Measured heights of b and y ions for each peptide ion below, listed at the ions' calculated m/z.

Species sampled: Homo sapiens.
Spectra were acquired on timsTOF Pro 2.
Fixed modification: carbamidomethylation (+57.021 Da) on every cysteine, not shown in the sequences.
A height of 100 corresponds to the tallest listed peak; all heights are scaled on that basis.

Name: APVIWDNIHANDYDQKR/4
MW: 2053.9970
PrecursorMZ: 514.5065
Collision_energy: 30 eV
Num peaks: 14
355.185 54 y5^2+
431.272 58 y3
546.299 60 y4
567.329 100 b5
616.315 60 b11^2+
630.310 77 y10^2+
709.363 29 y5
744.845 71 y12^2+
824.390 57 y6
837.885 46 y13^2+
909.483 84 b8
938.433 32 y7
1009.470 58 y8
1146.529 60 y9

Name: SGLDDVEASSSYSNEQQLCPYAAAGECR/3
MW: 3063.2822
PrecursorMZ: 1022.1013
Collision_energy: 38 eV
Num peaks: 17
497.724 89 y9^2+
521.214 30 y4
577.740 53 y10^2+
587.267 31 b6
592.251 100 y5
663.288 88 y6
716.310 33 b7
734.325 45 y7
787.347 57 b8
874.379 45 b9
927.399 59 y16^2+
961.411 41 b10
994.441 46 y9
1008.931 32 y17^2+
1139.479 49 y20^2+
1154.472 62 y10
1211.506 16 b12

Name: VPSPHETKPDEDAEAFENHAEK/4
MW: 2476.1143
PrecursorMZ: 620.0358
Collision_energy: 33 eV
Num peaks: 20
437.706 61 y7^2+
473.225 6 y8^2+
484.251 85 y4
598.294 94 y5
609.293 62 b11^2+
666.807 66 b12^2+
695.299 80 y12^2+
702.326 96 b13^2+
727.337 83 y6
748.362 45 b7
801.339 99 y14^2+
802.365 61 b15^2+
874.405 45 y7
875.900 66 b16^2+
876.457 44 b8
945.442 40 y8
1048.961 59 y18^2+
1074.485 29 y9
1097.488 69 y19^2+
1145.522 100 y10

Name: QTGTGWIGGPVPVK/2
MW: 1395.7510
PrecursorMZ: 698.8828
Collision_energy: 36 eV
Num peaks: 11
343.234 44 y3
539.355 17 y5
596.377 22 y6
653.398 100 y7
766.482 52 y8
801.389 10 b8
952.561 19 y9
1009.583 26 y10
1110.631 26 y11
1167.652 13 y12
1268.700 18 y13

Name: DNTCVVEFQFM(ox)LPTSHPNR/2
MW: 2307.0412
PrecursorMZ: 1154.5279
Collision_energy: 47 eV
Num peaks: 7
386.215 100 y3
491.155 42 b4
689.292 36 b6
808.406 39 y7
818.335 11 b7
1215.594 25 y10
1343.652 45 y11

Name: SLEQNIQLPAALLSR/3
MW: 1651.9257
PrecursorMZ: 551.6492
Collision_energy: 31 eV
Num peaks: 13
364.227 76 y7^2+
375.235 60 y3
458.225 72 b4
488.319 44 y4
559.356 83 y5
572.267 63 b5
630.393 44 y6
662.391 69 y12^2+
685.352 35 b6
727.446 100 y7
813.410 42 b7
840.530 59 y8
926.494 32 b8

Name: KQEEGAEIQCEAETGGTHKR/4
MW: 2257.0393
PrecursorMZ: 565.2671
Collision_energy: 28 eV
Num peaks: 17
303.214 58 y2
386.677 100 b7^2+
478.749 86 y9^2+
515.246 63 b4
541.320 48 y4
572.267 57 b5
598.342 23 y5
623.286 72 y11^2+
643.305 34 b6
687.315 75 y12^2+
743.857 55 y13^2+
756.411 77 y7
772.347 66 b7
885.431 24 b8
885.454 86 y8
956.491 59 y9
1085.533 65 y10

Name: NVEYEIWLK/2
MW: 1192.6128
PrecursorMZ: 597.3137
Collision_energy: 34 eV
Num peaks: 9
260.197 100 y2
343.161 42 b3
446.276 36 y3
559.360 36 y4
635.267 34 b5
688.403 69 y5
851.466 68 y6
980.509 42 y7
1079.577 45 y8

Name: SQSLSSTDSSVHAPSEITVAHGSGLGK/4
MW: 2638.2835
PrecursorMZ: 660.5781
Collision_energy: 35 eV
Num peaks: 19
216.098 35 b2
303.130 28 b3
328.180 58 y7^2+
363.698 60 y8^2+
461.272 39 y5
503.246 37 b5
518.293 42 y6
655.352 27 y7
676.862 100 y14^2+
726.389 30 y8
780.910 21 y16^2+
825.458 30 y9
830.444 23 y17^2+
926.505 34 y10
1039.589 25 y11
1069.030 18 y22^2+
1112.546 51 y23^2+
1212.604 42 y25^2+
1352.717 7 y14

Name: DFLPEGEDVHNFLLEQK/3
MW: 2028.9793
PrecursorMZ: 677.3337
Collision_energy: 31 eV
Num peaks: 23
263.103 69 b2
275.171 15 y2
376.187 40 b3
404.214 31 y3
446.250 11 y7^2+
473.239 20 b4
514.780 19 y8^2+
517.298 17 y4
564.314 29 y9^2+
570.254 4 b10^2+
627.275 19 b11^2+
630.382 15 y5
714.859 22 y12^2+
777.451 14 y6
779.381 21 y13^2+
827.907 100 y14^2+
884.449 25 y15^2+
891.493 21 y7
1028.552 10 y8
1127.621 14 y9
1139.500 19 b10
1242.648 9 y10
1654.807 16 y14

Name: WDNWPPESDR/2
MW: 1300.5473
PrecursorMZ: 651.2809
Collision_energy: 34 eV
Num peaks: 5
416.156 6 b3
603.273 100 y5
700.326 81 y6
886.405 47 y7
1115.475 54 y9

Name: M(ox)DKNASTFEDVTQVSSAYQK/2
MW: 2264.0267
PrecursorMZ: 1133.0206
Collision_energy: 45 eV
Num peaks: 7
509.272 87 y4
596.304 74 y5
683.336 87 y6
910.463 82 y8
1011.511 94 y9
1040.435 100 b9
1155.462 51 b10

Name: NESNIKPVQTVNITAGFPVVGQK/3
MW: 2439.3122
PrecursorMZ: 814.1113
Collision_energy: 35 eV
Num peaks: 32
332.193 24 y3
431.261 47 y4
445.168 38 b4
502.282 15 y10^2+
530.330 24 y5
556.291 49 b10^2+
558.252 59 b5
558.824 46 y11^2+
605.825 22 b11^2+
627.382 35 y6
662.846 100 b12^2+
686.347 39 b6
719.388 41 b13^2+
769.912 25 b14^2+
774.451 42 y7
783.400 28 b7
805.431 6 b15^2+
831.472 68 y8
833.942 53 b16^2+
877.994 37 y17^2+
882.468 39 b8
902.509 56 y9
907.476 40 b17^2+
1003.557 32 y10
1010.527 18 b9
1083.581 20 b21^2+
1099.121 41 y21^2+
1111.574 32 b10
1116.641 47 y11
1210.643 34 b11
1230.684 36 y12
1329.753 22 y13